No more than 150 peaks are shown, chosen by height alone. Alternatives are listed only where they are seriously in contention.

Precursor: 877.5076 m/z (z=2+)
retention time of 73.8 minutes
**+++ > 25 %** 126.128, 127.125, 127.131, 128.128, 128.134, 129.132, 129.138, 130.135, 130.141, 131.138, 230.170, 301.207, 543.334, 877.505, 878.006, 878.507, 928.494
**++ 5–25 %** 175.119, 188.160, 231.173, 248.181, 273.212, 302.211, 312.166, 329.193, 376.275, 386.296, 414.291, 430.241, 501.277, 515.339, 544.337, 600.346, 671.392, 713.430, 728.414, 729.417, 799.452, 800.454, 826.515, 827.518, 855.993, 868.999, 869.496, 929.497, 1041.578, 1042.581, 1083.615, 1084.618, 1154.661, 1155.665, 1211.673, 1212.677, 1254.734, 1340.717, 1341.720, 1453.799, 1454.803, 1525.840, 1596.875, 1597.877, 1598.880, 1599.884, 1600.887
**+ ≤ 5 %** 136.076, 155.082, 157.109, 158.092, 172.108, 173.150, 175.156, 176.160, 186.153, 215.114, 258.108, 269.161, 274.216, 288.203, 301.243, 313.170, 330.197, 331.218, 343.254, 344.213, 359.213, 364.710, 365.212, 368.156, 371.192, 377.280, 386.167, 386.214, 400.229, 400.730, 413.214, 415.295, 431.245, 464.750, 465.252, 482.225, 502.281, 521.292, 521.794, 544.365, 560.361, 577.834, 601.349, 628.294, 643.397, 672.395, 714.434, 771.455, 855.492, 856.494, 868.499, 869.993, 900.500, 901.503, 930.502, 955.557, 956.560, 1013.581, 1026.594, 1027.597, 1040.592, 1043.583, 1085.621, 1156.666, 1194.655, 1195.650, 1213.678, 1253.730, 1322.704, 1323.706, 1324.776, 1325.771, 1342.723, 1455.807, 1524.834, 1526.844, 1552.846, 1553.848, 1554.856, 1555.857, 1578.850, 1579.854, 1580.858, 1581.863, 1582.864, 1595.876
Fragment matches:
mz,ion
175.12,y1
329.19,y3
430.24,y4
501.28,y5
600.35,y6
713.43,y7
826.52,y8
955.56,y9
1026.59,y10
1083.62,y11
1211.67,y12
1340.72,y13
1453.80,y14
301.21,b1
414.29,b2
543.33,b3
671.39,b4
728.41,b5
799.45,b6
928.49,b7
1041.58,b8
1154.66,b9
1253.73,b10
1324.78,b11
157.11,y1-18
158.09,y1-17
215.11,y2-17
312.17,y3-17
413.21,y4-17
1194.66,y12-17
1322.70,y13-18
273.21,a1
386.30,a2
515.34,a3
643.40,a4
771.46,a6
900.50,a7
1013.58,a8
868.50,precursor-18(2+)
877.51,precursor(2+)
155.08,internal-PG
258.11,internal-EQ
371.19,internal-LEQ
386.17,internal-EQGA
230.17,intact tag
126.13,reporter ion
127.13,reporter ion
127.13,reporter ion
128.13,reporter ion
128.13,reporter ion
129.13,reporter ion
129.14,reporter ion
130.14,reporter ion
130.14,reporter ion
131.14,reporter ion
231.17,intact tag 13C
274.22,a1 13C
302.21,b1 13C
313.17,y3-17 13C
330.20,y3 13C
415.30,b2 13C
431.25,y4 13C
502.28,y5 13C
544.34,b3 13C
601.35,y6 13C
672.40,b4 13C
714.43,y7 13C
729.42,b5 13C
800.45,b6 13C
827.52,y8 13C
901.50,a7 13C
929.50,b7 13C
930.50,b7 13C2
956.56,y9 13C
1027.60,y10 13C
1042.58,b8 13C
1043.58,b8 13C2
1084.62,y11 13C
1085.62,y11 13C2
1155.67,b9 13C
1156.67,b9 13C2
1195.65,y12-17 13C
1212.68,y12 13C
1213.68,y12 13C2
1254.73,b10 13C
1323.71,y13-18 13C
1341.72,y13 13C
1342.72,y13 13C2
1454.80,y14 13C
1455.81,y14 13C2
Candidate sequences:
  (+229.16)-ALEQGAEIIVATPGR (prob. 99%)
Mods: a TMT 6/10/11-plex tag on the N-terminus
Calculated monoisotopic mass: 1752.9937 Da
Share of listed intensity explained: 72%
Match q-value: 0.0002
Source protein: ATP-dependent RNA helicase DDX42 (DmRH27, Q9VTC1)
Neutral mass: 1753.001 Da
Order taken from the database: P13-G14

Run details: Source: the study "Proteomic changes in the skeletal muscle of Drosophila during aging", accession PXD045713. The sample was obtained from Drosophila melanogaster. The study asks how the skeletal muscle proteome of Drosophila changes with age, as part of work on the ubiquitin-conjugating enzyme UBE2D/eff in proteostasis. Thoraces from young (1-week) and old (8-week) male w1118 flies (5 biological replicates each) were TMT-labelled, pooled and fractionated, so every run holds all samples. Conditions of this sample: run type: fraction series; strain: w1118; material: thorax (skeletal muscle), male; mixed conditions: age 1 week and 8 weeks; fraction: 14. Protease used: trypsin. For these measurements the instrument was Orbitrap Fusion and fragmentation was done by HCD.